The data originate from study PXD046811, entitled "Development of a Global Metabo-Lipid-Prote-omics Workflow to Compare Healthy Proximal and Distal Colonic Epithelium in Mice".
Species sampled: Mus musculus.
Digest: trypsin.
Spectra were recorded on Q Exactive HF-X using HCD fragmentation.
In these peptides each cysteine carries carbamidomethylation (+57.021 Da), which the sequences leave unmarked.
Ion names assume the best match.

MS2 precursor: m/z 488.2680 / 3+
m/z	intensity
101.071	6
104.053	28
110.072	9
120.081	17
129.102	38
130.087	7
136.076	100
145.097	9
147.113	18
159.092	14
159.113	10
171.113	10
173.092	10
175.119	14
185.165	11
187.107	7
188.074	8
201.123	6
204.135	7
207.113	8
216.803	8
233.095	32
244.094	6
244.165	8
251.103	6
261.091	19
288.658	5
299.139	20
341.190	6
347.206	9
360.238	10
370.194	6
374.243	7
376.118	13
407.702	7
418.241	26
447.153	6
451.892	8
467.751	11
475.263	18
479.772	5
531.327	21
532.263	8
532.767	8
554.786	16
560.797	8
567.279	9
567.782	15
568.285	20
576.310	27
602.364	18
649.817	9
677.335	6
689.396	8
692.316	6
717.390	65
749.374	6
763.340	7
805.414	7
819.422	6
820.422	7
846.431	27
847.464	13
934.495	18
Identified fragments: 175.119 [y1 +R] | 360.238 [y3 +GK] | 475.263 [y4 +N(deam)] | 576.310 [y5 +T] | 288.658 [y5^2] | 689.396 [y6 +I] | 847.464 [y8 +GT] | 934.495 [y9 +S] | 467.751 [y9^2] | 560.797 [y11^2 +SV] | 171.113 [b2 +LG] | 244.165 [a3]
Peptide matches: {"LGTASVSGTITN(deam)GKR": "99%"}
Mods: deamidation on N12
Molecular formula: C60H107N19O23
Precursor mass error: +2.4 ppm
Backbone bonds with an ion: 9 of 14
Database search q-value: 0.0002
Protein match: p21-activated protein kinase-interacting protein 1 (Pak1ip1, Q9DCE5)
Protein positions: 192-206
Organism: Mus musculus